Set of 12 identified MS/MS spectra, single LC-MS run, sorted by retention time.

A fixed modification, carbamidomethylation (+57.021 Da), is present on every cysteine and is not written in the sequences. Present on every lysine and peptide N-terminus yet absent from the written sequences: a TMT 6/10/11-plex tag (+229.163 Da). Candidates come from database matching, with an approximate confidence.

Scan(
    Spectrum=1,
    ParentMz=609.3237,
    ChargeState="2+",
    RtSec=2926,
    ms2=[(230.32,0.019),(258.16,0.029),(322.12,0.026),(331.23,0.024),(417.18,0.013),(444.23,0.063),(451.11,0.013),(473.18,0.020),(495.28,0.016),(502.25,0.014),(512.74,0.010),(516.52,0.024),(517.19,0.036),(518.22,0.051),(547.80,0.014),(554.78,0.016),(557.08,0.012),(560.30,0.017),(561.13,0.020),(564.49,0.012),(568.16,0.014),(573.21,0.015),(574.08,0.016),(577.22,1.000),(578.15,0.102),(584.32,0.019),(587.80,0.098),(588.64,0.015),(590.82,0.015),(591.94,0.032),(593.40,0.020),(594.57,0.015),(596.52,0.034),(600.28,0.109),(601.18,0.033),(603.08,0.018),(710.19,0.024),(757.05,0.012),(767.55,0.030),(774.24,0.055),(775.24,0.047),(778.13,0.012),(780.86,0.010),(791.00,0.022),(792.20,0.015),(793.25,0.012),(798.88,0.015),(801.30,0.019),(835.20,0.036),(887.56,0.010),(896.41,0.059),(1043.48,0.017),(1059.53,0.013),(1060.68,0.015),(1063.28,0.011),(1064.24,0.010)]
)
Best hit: TIPPEEM[+15.9949]R
Match probability: 90%
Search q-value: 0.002; Residues whose order the peaks leave open: P3-E5, M7-R8
Identified fragments: {"y2": 322.12, "b1": 331.23, "b2": 444.23, "p-H2O²⁺": 600.28, "b5": 767.55, "y6": 774.24, "b6": 896.41}

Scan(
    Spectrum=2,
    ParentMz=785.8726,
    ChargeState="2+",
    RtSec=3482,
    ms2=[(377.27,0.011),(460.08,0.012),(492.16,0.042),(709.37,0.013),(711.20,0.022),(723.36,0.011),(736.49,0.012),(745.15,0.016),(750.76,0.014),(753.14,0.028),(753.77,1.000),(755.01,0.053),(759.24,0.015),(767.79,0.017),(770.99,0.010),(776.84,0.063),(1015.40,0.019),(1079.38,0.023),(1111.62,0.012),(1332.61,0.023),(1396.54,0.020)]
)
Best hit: FDSM[+15.9949]QQEVADR
Match probability: 90%
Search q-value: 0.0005; Residues whose order the peaks leave open: F1-D2, S3-E7, V8-D10
Identified fragments: {"y4": 460.08, "b2": 492.16, "p-H2O²⁺": 776.84, "y9": 1079.38, "b10": 1396.54}

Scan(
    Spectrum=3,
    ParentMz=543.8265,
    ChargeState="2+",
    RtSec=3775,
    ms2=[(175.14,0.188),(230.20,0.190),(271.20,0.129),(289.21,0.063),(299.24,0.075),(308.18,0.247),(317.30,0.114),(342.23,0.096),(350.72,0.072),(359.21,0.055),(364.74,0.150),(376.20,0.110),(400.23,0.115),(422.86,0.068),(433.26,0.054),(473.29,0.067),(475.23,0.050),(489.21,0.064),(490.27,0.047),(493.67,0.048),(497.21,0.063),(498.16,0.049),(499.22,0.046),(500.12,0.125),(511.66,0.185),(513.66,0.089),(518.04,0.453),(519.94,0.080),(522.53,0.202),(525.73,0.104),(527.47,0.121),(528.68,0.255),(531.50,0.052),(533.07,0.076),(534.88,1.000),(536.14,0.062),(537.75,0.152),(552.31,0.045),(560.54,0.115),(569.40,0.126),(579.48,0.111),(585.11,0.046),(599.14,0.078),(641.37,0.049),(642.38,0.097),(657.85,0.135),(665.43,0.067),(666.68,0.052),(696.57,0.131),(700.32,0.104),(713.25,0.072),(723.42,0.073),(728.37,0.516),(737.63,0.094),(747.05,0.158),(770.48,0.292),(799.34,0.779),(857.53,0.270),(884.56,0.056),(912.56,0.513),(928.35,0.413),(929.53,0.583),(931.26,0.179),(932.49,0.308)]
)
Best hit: SGGSPLALR
Match probability: 99%
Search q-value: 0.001; Residues whose order the peaks leave open: G2-S4, P5-L6
Identified fragments: {"y1": 175.14, "y2-NH3": 271.20, "a1": 289.21, "b1": 317.30, "y3-NH3": 342.23, "y3": 359.21, "p-H2O²⁺": 534.88, "y5-NH3": 552.31, "y5": 569.40, "b6": 728.37, "y8": 770.48, "b7": 799.34, "a8": 884.56, "b8": 912.56}

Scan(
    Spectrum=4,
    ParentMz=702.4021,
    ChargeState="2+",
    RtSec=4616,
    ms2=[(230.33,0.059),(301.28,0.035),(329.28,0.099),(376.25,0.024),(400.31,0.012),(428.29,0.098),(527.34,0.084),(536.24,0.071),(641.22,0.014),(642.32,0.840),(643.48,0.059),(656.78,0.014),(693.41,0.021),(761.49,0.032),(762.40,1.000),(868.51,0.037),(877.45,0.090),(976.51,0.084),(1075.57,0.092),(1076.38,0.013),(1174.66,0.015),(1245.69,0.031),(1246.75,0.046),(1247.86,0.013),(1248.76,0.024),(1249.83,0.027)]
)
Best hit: VVVDPECK
Match probability: 99%
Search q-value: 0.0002; Residues whose order the peaks leave open: P5-E6
Identified fragments: {"a1": 301.28, "b1": 329.28, "y1": 376.25, "a2": 400.31, "b2": 428.29, "b3": 527.34, "y2": 536.24, "b4": 642.32, "b4 iso1": 643.48, "p-H2O²⁺": 693.41, "y4": 762.40, "b6": 868.51, "y5": 877.45, "y6": 976.51, "y7": 1075.57, "y7 iso1": 1076.38}

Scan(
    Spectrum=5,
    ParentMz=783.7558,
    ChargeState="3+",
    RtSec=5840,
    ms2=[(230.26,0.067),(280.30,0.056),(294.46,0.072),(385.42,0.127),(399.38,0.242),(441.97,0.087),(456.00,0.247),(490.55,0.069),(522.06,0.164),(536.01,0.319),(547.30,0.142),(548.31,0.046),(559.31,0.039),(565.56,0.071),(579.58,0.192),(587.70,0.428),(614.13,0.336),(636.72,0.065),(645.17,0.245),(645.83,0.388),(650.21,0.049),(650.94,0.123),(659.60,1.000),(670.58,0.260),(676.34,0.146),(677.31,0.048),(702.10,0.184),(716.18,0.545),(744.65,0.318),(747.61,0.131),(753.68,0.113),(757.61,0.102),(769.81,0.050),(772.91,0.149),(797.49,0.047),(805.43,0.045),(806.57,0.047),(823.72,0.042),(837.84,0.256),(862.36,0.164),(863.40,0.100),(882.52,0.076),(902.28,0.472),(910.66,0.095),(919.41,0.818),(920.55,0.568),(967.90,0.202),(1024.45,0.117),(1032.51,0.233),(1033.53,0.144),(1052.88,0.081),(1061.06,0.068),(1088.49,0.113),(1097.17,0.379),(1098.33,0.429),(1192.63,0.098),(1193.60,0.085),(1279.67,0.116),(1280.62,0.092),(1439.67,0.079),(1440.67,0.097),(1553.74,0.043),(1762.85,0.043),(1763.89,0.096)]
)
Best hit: KPILCSCIGGEEMLGAR
Match probability: 99%
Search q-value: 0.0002; Residues whose order the peaks leave open: P2-I3
Identified fragments: {"b1²⁺": 294.46, "b3²⁺": 399.38, "b4²⁺": 456.00, "b5²⁺": 536.01, "y5": 547.30, "y5 iso1": 548.31, "a1": 559.31, "b6²⁺": 579.58, "b7²⁺": 659.60, "y6": 676.34, "y6 iso1": 677.31, "b8²⁺": 716.18, "b9²⁺": 744.65, "b10²⁺": 772.91, "b3": 797.49, "y7": 805.43, "b11²⁺": 837.84, "y8": 862.36, "y8 iso1": 863.40, "b12²⁺": 902.28, "b4": 910.66, "y9": 919.41, "y9 iso1": 920.55, "b13²⁺": 967.90, "b14²⁺": 1024.45, "y10": 1032.51, "y10 iso1": 1033.53, "b15²⁺": 1052.88, "b16²⁺": 1088.49, "y11": 1192.63, "y11 iso1": 1193.60, "y12": 1279.67, "y12 iso1": 1280.62, "y13": 1439.67, "y16": 1762.85}

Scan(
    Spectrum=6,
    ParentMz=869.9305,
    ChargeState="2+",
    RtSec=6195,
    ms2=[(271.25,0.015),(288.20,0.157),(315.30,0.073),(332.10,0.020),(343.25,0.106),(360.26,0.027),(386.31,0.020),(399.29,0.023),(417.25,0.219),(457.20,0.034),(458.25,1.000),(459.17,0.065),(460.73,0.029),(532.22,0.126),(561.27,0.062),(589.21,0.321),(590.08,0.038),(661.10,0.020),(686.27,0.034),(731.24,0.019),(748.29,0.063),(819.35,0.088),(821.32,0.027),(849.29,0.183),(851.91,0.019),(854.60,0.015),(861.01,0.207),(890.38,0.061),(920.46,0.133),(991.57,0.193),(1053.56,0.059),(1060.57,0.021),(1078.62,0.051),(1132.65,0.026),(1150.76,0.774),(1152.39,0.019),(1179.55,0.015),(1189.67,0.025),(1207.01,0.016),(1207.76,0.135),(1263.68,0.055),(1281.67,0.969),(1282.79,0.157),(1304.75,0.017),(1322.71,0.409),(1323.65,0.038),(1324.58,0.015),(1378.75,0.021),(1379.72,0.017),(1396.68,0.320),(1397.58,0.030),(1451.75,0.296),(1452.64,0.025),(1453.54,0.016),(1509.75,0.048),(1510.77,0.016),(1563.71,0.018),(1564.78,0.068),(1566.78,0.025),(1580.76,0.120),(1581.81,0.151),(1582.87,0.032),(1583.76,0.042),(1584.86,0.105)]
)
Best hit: IDMPYAASEDELR
Match probability: 99%
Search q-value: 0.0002; Residues whose order the peaks leave open: none
Identified fragments: {"y2": 288.20, "a1": 315.30, "b1": 343.25, "y3-H2O": 399.29, "y3": 417.25, "b2": 458.25, "b2 iso1": 459.17, "y4": 532.22, "a3": 561.27, "b3": 589.21, "b3 iso1": 590.08, "y5": 661.10, "b4": 686.27, "y6": 748.29, "y7": 819.35, "a5": 821.32, "b5": 849.29, "p-H2O²⁺": 861.01, "y8": 890.38, "b6": 920.46, "b7": 991.57, "y9": 1053.56, "b8-H2O": 1060.57, "b8": 1078.62, "y10-H2O": 1132.65, "y10": 1150.76, "b9-H2O": 1189.67, "b9": 1207.76, "y11-H2O": 1263.68, "y11": 1281.67, "y11 iso1": 1282.79, "b10": 1322.71, "b10 iso1": 1323.65, "y12-H2O": 1378.75, "y12": 1396.68, "y12 iso1": 1397.58, "b11": 1451.75, "b11 iso1": 1452.64, "b12": 1564.78}

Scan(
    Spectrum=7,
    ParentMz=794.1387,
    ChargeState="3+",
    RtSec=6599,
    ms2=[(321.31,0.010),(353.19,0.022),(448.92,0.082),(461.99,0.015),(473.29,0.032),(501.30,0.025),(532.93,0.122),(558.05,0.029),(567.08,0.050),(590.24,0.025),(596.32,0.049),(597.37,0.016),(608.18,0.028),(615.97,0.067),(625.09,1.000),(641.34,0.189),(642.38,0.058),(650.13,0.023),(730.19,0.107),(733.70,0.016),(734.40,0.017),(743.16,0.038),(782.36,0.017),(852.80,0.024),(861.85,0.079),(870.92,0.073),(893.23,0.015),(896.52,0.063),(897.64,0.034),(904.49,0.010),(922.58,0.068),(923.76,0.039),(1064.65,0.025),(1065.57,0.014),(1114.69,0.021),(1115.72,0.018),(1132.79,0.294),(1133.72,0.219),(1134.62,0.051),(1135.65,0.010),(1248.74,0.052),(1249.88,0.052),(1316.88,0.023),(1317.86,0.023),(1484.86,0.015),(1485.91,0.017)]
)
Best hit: GPIVPAGTPIPSPAPSAPAPK
Match probability: 90%
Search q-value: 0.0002; Residues whose order the peaks leave open: G1-V4, P5-T8, P9-I10, P11-S12, P13-A14, P15-A17, P18-A19, P20-K21
Identified fragments: {"y7²⁺": 448.92, "y2": 473.29, "y9²⁺": 532.93, "b10-H2O²⁺": 558.05, "b10²⁺": 567.08, "b4": 596.32, "b4 iso1": 597.37, "y11²⁺": 625.09, "y4": 641.34, "y4 iso1": 642.38, "y13²⁺": 730.19, "b14²⁺": 743.16, "y7": 896.52, "y7 iso1": 897.64, "b8": 922.58, "b8 iso1": 923.76, "y9": 1064.65, "y9 iso1": 1065.57, "b10-H2O": 1114.69, "b10-H2O iso1": 1115.72, "b10": 1132.79, "b10 iso1": 1133.72, "y11": 1248.74, "y11 iso1": 1249.88, "b12": 1316.88, "b12 iso1": 1317.86, "b14": 1484.86, "b14 iso1": 1485.91}

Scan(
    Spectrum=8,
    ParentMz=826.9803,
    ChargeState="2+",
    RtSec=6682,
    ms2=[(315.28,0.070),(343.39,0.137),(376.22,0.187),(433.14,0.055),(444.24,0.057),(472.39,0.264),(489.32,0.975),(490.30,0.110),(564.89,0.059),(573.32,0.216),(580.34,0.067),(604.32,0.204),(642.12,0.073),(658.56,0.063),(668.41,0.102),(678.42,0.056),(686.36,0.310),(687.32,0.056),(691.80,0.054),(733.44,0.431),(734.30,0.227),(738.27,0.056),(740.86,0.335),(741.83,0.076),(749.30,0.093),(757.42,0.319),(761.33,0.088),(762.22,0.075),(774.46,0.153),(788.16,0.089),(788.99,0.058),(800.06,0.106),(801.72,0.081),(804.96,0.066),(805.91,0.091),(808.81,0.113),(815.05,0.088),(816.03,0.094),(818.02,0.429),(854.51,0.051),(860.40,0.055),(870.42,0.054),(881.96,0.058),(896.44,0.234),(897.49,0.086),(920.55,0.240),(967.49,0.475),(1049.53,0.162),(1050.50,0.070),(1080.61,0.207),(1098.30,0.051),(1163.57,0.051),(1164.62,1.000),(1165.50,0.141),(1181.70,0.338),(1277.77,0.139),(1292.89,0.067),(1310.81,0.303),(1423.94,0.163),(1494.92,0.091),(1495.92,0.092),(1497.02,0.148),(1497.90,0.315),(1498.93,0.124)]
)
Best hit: IETIAYEDLK
Match probability: 99%
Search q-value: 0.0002; Residues whose order the peaks leave open: none
Identified fragments: {"a1": 315.28, "b1": 343.39, "y1": 376.22, "a2": 444.24, "b2 or y2-NH3": 472.39, "y2": 489.32, "y2 iso1": 490.30, "b3": 573.32, "y3": 604.32, "a4": 658.56, "b4-H2O": 668.41, "b4": 686.36, "b4 iso1": 687.32, "y4": 733.44, "y4 iso1": 734.30, "b5": 757.42, "p-H2O²⁺": 818.02, "y5": 896.44, "y5 iso1": 897.49, "b6": 920.55, "y6": 967.49, "b7": 1049.53, "b7 iso1": 1050.50, "y7": 1080.61, "y8-H2O": 1163.57, "b8": 1164.62, "b8 iso1": 1165.50, "y8": 1181.70, "b9": 1277.77, "y9": 1310.81}

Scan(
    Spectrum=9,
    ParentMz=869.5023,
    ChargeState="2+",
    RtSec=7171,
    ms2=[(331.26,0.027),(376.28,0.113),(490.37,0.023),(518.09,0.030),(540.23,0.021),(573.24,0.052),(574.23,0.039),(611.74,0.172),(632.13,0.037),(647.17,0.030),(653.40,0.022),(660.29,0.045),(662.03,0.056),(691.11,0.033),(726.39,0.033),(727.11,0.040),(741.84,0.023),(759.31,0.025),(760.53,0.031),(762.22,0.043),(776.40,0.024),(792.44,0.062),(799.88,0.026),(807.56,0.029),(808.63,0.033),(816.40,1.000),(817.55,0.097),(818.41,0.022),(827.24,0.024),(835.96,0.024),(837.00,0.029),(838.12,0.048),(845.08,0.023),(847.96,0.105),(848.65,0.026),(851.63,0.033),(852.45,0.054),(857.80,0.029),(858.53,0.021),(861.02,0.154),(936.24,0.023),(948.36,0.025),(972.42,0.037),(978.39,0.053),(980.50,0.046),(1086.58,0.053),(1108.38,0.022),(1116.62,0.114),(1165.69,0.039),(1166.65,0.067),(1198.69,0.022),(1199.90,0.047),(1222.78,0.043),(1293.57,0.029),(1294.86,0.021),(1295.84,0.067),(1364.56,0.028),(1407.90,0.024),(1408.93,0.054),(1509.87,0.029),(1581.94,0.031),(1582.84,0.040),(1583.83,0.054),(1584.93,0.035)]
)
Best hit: TIESVNVLITTYR
Match probability: 90%
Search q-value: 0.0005; Residues whose order the peaks leave open: I2-E3, N6-V7, T10-R13
Identified fragments: {"b1": 331.26, "y8²⁺": 490.37, "y4": 540.23, "b3": 573.24, "y5": 653.40, "b4": 660.29, "b5": 759.31, "b7": 972.42, "y10": 1165.69, "b9": 1198.69, "y12": 1407.90}

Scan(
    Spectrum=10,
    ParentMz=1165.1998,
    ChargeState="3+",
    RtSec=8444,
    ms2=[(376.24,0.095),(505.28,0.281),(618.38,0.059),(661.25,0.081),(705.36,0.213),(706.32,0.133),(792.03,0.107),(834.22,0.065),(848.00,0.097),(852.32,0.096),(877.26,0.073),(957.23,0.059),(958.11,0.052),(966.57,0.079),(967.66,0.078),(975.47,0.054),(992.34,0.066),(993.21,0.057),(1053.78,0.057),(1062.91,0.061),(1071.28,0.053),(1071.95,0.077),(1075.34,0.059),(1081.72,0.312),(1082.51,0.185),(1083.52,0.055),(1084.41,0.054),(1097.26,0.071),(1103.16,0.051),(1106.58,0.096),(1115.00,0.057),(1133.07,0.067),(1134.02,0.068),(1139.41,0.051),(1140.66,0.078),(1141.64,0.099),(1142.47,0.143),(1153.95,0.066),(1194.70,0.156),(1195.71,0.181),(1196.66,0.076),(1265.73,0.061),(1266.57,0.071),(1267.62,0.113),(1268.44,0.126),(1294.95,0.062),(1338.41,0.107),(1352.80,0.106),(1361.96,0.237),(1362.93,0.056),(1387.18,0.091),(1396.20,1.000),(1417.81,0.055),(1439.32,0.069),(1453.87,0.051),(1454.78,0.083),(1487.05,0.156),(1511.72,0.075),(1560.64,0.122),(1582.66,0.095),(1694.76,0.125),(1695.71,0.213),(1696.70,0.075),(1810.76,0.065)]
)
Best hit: NADMSEDM[+15.9949]QQDAIDCATSALDNFSIEK
Match probability: 95%
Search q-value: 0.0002; Residues whose order the peaks leave open: N1-M4, S5-E6, D7-M8, Q10-A12, D14-A16
Identified fragments: {"y1": 376.24, "y2": 505.28, "y3": 618.38, "b4": 661.25, "y4": 705.36, "b13²⁺": 848.00, "y5": 852.32, "b6": 877.26, "y15²⁺": 957.23, "y6": 966.57, "b7-NH3": 975.47, "y7": 1081.72, "b18²⁺": 1115.00, "b8": 1139.41, "b19-H2O²⁺": 1141.64, "y8": 1194.70, "y9": 1265.73, "b9": 1267.62, "y10": 1352.80, "y11": 1453.87, "b13": 1694.76}

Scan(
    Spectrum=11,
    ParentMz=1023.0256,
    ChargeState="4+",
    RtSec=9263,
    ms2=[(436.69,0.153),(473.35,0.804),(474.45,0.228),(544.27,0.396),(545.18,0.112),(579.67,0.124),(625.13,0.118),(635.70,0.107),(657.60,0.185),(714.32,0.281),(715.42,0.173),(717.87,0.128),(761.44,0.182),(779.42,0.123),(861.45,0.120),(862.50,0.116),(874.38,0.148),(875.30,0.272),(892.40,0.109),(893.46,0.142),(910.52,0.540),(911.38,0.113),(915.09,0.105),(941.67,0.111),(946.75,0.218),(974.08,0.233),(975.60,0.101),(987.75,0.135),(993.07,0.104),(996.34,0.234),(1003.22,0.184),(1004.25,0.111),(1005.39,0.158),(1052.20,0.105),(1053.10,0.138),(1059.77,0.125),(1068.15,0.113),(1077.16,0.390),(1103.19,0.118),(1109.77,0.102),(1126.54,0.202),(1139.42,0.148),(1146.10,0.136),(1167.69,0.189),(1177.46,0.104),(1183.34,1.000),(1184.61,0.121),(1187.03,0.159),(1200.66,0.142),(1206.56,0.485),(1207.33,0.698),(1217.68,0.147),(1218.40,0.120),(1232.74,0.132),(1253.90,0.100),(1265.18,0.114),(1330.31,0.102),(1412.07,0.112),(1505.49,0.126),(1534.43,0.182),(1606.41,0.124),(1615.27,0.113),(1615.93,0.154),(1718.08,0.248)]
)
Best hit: EVGKPGMICCASAGLLDDVDQFDAGYFGIAPK
Match probability: 90%
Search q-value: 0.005; Residues whose order the peaks leave open: E1-K4, P5-C9, C10-A13, G14-L16, D18-F22, D23-Y26, P31-K32
Identified fragments: {"b4²⁺": 436.69, "y2": 473.35, "y2 iso1": 474.45, "y3": 544.27, "y3 iso1": 545.18, "y4": 657.60, "y5": 714.32, "y6": 861.45, "b13²⁺": 910.52, "b16²⁺": 1052.20, "b17²⁺": 1109.77, "b20-H2O²⁺": 1265.18, "y23²⁺": 1330.31, "b22²⁺": 1412.07, "b26²⁺": 1615.27}

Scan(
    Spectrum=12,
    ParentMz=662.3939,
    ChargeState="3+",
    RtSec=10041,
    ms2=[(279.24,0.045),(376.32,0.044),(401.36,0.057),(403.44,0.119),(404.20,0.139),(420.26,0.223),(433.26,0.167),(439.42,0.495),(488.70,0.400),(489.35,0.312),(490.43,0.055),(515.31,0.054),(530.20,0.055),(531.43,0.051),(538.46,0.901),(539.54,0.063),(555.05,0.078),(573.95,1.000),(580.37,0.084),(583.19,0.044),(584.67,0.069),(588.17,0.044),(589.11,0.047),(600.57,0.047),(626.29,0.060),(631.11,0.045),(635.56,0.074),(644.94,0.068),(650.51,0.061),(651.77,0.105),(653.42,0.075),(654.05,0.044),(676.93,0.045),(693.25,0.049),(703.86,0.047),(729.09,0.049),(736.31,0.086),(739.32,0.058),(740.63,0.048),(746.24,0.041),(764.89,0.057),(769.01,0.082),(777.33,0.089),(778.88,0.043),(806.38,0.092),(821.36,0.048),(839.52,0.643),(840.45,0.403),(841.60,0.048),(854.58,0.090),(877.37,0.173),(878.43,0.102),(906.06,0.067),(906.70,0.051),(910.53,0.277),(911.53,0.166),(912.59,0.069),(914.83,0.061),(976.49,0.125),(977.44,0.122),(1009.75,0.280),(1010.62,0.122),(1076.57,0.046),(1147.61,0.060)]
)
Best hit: TAFGEAAVVAPLVELLR
Match probability: 99%
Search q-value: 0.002; Residues whose order the peaks leave open: T1-A6, P11-V13
Identified fragments: {"y3": 401.36, "y7²⁺": 420.26, "b7²⁺": 439.42, "b8²⁺": 488.70, "y4": 530.20, "b9²⁺": 538.46, "y10²⁺": 555.05, "b10²⁺": 573.95, "b6": 806.38, "y7": 839.52, "y7 iso1": 840.45, "b7": 877.37, "b7 iso1": 878.43, "b16²⁺": 906.06, "y8": 910.53, "y8 iso1": 911.53, "b8": 976.49, "y9": 1009.75, "y9 iso1": 1010.62}

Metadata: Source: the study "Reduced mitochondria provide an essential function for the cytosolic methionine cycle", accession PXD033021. Organism: Paratrimastix pyriformis. The proteins underwent trypsin digestion. Instrument: Orbitrap Fusion; fragmentation: CID. Fragments were measured at unit resolution, so match them within 0.5 m/z.